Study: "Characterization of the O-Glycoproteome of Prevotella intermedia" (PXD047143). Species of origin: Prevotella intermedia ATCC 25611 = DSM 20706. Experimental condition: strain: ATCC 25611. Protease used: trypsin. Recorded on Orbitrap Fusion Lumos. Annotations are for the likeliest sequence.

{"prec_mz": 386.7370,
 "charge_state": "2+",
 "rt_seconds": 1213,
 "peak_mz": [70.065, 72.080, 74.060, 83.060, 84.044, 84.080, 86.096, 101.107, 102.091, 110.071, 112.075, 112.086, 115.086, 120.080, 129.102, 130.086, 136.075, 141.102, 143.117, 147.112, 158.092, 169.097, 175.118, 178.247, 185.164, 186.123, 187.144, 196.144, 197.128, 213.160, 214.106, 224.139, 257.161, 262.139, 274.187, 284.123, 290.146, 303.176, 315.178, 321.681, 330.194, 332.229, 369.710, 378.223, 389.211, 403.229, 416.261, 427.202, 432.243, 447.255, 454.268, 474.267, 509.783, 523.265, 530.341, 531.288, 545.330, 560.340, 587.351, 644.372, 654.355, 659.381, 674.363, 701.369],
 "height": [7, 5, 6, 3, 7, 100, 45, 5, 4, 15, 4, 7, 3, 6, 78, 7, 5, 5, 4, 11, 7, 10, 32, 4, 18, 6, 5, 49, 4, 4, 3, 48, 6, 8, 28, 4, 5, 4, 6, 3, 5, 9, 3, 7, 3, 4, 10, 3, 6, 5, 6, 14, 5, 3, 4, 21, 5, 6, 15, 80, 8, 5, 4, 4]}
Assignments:
y1 +R 175.118
y2 +V 274.187
y3 +E 403.229
y4 +A 474.267
y5 +L 587.351
y6 +G 644.372
b2 +KG 186.123
y1-NH3 158.092
y2-NH3 257.161
b2-NH3 169.097
a1 101.107
precursor-NH3++ 378.223
imm V 72.080
imm E-H2O 84.044
imm K-NH3 84.080
imm L/I 86.096
imm R-NH3 112.086
Putative peptide: KGLAEVR
Certainty: 0.99
Next best: n/a
Chemical formula: C33H61N11O10; Mass error: -1.1 ppm; Backbone bonds with an ion: 6 of 6; Species: Prevotella intermedia; Measured neutral mass: 771.459 Da; Residues the ladder does not order: none